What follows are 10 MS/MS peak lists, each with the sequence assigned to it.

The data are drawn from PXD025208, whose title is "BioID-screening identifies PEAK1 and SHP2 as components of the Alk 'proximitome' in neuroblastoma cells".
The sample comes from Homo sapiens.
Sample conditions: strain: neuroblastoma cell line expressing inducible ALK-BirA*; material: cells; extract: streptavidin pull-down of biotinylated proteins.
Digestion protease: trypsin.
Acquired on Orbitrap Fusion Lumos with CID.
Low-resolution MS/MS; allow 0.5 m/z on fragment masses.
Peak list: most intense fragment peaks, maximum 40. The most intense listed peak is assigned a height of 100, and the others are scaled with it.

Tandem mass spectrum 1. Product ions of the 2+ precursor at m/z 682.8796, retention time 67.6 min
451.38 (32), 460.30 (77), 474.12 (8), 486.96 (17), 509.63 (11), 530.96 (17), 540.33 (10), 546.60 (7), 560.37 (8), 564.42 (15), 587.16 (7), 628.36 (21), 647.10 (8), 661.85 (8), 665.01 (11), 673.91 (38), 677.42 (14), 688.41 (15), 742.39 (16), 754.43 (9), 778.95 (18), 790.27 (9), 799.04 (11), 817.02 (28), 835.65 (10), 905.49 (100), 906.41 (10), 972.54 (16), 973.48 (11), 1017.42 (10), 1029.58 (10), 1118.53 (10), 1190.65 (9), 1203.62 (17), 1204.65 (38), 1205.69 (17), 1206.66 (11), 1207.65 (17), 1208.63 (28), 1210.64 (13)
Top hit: (tmtpro)-SGVELDWVR
Probability: 0.98
Formula: C55[13C]7H98N14[15N]2O18
Precursor mass error: +1.9 ppm
Measured neutral mass: 1363.745 Da
Stretches of unproven order: G2-E4, L5-D6, W7-V8
Assigned peaks: 905.49 (b6), 460.30 (y3), 673.91 (parent-H2O++), 688.41 (y5), 677.42 (b4), 973.48 (y8), 906.41 (b6 13C), 1190.65 (b8)

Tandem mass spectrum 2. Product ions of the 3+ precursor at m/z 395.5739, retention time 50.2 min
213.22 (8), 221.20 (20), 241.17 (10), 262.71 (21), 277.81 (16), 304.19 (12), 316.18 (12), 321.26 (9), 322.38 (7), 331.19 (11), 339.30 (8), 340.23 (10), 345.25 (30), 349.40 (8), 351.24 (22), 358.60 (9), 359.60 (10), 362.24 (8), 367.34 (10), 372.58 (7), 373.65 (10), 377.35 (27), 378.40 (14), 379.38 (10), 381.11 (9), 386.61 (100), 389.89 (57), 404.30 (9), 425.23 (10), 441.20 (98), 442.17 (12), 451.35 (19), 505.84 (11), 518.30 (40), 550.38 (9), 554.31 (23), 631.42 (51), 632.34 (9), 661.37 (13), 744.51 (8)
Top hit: (tmtpro)-VNLLHER
Probability: 0.90
Other possibilities: (tmtpro)-LGGVLHER 0.05
Formula: C46[13C]7H90N14[15N]2O14
Precursor mass error: +0.1 ppm
Measured neutral mass: 1183.700 Da
Stretches of unproven order: none
Assigned peaks for the first candidate: 441.20 (y3), 389.89 (parent-H2O+++), 631.42 (b3), 518.30 (b2), 554.31 (y4), 221.20 (y3++), 277.81 (y4++), 442.17 (y3 13C), 304.19 (y2), 505.84 (b6++), 404.30 (b1), 632.34 (b3 13C), 744.51 (b4), 372.58 (b4++)

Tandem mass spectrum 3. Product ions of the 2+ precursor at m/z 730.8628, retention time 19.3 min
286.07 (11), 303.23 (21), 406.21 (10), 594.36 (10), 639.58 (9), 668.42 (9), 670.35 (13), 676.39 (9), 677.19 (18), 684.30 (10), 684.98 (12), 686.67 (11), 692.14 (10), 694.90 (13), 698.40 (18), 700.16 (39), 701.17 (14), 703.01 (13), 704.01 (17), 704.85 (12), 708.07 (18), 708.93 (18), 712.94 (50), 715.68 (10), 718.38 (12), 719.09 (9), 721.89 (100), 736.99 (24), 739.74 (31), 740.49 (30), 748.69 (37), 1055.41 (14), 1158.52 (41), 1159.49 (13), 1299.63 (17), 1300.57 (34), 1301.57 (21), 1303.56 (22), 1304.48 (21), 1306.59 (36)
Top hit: (tmtpro)-TSTSSSSSEQR
Probability: 0.90
Formula: C50[13C]7H98N16[15N]2O26
Precursor mass error: +2.4 ppm
Measured neutral mass: 1459.711 Da
Stretches of unproven order: S2-T3, S4-E9, Q10-R11
Assigned peaks: 721.89 (parent-H2O++), 1158.52 (b9), 303.23 (y2), 1055.41 (y10), 1159.49 (b9 13C), 286.07 (y2-NH3), 406.21 (b1), 594.36 (b3)

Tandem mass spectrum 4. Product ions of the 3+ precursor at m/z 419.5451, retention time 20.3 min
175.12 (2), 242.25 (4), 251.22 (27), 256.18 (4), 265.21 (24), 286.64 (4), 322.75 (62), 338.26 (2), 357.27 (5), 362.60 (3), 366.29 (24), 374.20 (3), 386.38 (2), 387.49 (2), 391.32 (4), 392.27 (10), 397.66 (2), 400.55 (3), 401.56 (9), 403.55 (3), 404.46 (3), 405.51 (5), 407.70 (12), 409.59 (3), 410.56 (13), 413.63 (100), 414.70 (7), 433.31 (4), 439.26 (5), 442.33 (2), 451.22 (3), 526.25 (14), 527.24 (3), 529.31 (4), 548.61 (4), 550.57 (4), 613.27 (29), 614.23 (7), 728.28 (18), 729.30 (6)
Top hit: (tmtpro)-SHDSSTYR
Probability: 0.99
Formula: C46[13C]7H82N14[15N]2O19
Precursor mass error: +1.4 ppm
Measured neutral mass: 1255.613 Da
Stretches of unproven order: none
Assigned peaks: 413.63 (parent-H2O+++), 322.75 (b3++), 613.27 (y5), 366.29 (b4++), 265.21 (b2++), 728.28 (y6), 526.25 (y4), 392.27 (b1), 614.23 (y5 13C), 729.30 (y6 13C), 439.26 (y3), 529.31 (b2), 433.31 (y7++), 527.24 (y4 13C), 175.12 (y1), 338.26 (y2)

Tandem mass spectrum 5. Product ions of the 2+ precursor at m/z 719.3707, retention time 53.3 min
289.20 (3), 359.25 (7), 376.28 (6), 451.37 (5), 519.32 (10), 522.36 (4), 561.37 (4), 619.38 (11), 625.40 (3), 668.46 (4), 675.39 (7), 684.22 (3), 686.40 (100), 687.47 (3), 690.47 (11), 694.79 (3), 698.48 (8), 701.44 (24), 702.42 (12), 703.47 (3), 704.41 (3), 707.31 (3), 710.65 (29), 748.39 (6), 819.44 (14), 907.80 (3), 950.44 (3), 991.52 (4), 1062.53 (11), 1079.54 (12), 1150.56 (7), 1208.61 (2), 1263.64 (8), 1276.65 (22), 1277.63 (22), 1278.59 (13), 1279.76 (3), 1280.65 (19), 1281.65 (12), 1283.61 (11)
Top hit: (tmtpro)-AANEEMEALR
Probability: 0.99
Formula: C53[13C]7H101N15[15N]2O21S
Precursor mass error: +1.0 ppm
Measured neutral mass: 1436.727 Da
Stretches of unproven order: none
Assigned peaks: 710.65 (parent-H2O++), 819.44 (b5), 1079.54 (b7), 690.47 (b4), 619.38 (y5), 1062.53 (y9), 1263.64 (b9), 359.25 (y3), 1150.56 (b8), 376.28 (b1), 748.39 (y6), 991.52 (y8), 561.37 (b3), 950.44 (b6)

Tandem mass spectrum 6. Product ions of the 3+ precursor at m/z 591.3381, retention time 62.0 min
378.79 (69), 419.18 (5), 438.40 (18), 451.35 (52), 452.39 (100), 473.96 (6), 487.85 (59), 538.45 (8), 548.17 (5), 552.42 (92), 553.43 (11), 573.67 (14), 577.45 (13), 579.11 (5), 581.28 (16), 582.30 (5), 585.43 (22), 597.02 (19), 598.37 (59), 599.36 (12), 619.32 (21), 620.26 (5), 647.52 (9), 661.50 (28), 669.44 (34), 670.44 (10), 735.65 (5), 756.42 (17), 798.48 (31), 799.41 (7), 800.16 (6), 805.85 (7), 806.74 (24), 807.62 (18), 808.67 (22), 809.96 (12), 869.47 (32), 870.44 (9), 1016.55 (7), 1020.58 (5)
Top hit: (tmtpro)-SVQHFAEAFK(tmtpro)
Probability: 0.99
Formula: C70[13C]14H128N16[15N]4O21
Precursor mass error: +0.6 ppm
Measured neutral mass: 1770.992 Da
Stretches of unproven order: S1-Q3
Assigned peaks: 452.39 (b5++), 552.42 (b7++), 378.79 (b4++), 598.37 (y2), 487.85 (b6++), 451.35 (y1), 669.44 (y3), 869.47 (y5), 798.48 (y4), 661.50 (b9++), 585.43 (parent-H2O+++), 619.32 (b3), 756.42 (b4), 581.28 (y2-NH3), 577.45 (y7++), 599.36 (y2 13C), 670.44 (y3 13C), 870.44 (y5 13C), 1016.55 (y6), 799.41 (y4 13C), 620.26 (b3 13C), 582.30 (y2-NH3 13C)

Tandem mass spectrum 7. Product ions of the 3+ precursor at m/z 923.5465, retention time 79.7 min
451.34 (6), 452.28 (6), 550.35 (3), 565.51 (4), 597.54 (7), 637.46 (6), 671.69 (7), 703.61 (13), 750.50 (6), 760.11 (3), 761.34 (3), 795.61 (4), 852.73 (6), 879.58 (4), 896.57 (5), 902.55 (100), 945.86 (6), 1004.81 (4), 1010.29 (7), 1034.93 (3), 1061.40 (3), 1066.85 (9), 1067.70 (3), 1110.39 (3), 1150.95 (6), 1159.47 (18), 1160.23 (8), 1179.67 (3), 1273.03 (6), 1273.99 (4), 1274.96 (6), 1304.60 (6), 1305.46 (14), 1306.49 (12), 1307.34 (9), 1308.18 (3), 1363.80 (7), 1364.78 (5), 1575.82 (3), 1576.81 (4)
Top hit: (tmtpro)-M(ox)PVIK(tmtpro)PDIANWELSVK(tmtpro)
Probability: 0.99
Formula: C109[13C]21H213N23[15N]6O33S
Precursor mass error: +1.8 ppm
Measured neutral mass: 2767.618 Da
Stretches of unproven order: P2-V3, P6-D7
Assigned peaks: 1159.47 (y15++), 703.61 (b7++), 1066.85 (b13++), 1010.29 (b12++), 1363.80 (y9), 597.54 (b5++), 451.34 (y1), 637.46 (y3), 852.73 (b10++), 750.50 (y4), 452.28 (b1), 1364.78 (y9 13C), 795.61 (b9++), 879.58 (y5), 1576.81 (y11 13C), 1004.81 (y12++), 1061.40 (y13++), 1575.82 (y11), 760.11 (b8++), 1179.67 (y7), 550.35 (y2)

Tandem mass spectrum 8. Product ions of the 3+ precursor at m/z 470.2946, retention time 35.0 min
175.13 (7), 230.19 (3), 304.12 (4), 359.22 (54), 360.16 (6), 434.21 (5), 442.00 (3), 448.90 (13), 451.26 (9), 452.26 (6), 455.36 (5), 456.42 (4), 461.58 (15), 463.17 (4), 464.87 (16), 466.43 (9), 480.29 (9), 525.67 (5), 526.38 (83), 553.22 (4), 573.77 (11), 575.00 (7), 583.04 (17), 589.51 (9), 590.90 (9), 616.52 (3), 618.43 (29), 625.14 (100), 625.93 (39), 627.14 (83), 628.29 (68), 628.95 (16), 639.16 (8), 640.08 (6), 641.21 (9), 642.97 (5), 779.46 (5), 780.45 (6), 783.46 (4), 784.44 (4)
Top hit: (tmtpro)-RGAPPLQLPR
Probability: 0.85
Formula: C57[13C]7H110N18[15N]2O15
Precursor mass error: -1.1 ppm
Measured neutral mass: 1407.862 Da
Stretches of unproven order: G2-A3, Q7-P9
Assigned peaks: 461.58 (b1), 448.90 (b6++), 589.51 (b3), 175.13 (y1), 783.46 (b5)

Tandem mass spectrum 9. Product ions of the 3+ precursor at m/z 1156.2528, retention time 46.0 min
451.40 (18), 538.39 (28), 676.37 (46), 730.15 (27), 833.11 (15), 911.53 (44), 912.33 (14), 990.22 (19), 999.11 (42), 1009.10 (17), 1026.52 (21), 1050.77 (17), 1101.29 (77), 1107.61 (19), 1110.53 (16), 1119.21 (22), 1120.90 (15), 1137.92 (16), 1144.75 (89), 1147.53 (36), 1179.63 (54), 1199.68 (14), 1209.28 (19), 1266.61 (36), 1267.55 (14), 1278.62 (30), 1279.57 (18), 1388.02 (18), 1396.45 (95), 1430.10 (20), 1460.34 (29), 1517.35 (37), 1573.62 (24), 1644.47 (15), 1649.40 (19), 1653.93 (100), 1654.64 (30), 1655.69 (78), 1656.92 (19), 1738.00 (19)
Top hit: (tmtpro)-EIEPNYESPSSNNQDK(tmtpro)DSSQASK(tmtpro)
Probability: 0.99
Formula: C127[13C]21H235N33[15N]6O55
Precursor mass error: +1.4 ppm
Measured neutral mass: 3465.737 Da
Stretches of unproven order: I2-E3, P4-Y6, P9-S10, S11-D15, S18-Q20
Assigned peaks: 1396.45 (y20++), 1144.75 (y16++), 1101.29 (y15++), 1179.63 (b7), 676.37 (b3), 911.53 (y6), 1517.35 (y22++), 1266.61 (b8), 1278.62 (b17++), 538.39 (y2), 730.15 (y8++), 1026.52 (y7), 1430.10 (b20++), 1209.28 (y17++), 451.40 (y1), 1009.10 (y13++), 912.33 (y6 13C), 1267.55 (b8 13C)

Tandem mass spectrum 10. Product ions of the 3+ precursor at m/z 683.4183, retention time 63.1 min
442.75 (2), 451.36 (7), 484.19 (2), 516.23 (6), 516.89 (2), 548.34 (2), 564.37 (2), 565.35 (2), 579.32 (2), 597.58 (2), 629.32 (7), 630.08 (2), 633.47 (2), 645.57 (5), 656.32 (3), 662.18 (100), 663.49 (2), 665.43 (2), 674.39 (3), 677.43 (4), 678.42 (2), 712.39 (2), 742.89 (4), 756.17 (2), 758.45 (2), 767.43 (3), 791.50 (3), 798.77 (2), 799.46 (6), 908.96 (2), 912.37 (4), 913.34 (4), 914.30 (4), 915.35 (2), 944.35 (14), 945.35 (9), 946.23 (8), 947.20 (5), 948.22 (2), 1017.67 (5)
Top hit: (tmtpro)-FK(tmtpro)M(ox)PEINIK(tmtpro)
Probability: 0.99
Formula: C76[13C]21H161N15[15N]6O23S
Precursor mass error: +0.4 ppm
Measured neutral mass: 2047.233 Da
Stretches of unproven order: F1-K2, P4-E5, I6-N7
Assigned peaks: 451.36 (y1), 629.32 (b5++), 1017.67 (y6), 742.89 (b7++), 791.50 (y4), 442.75 (b2++)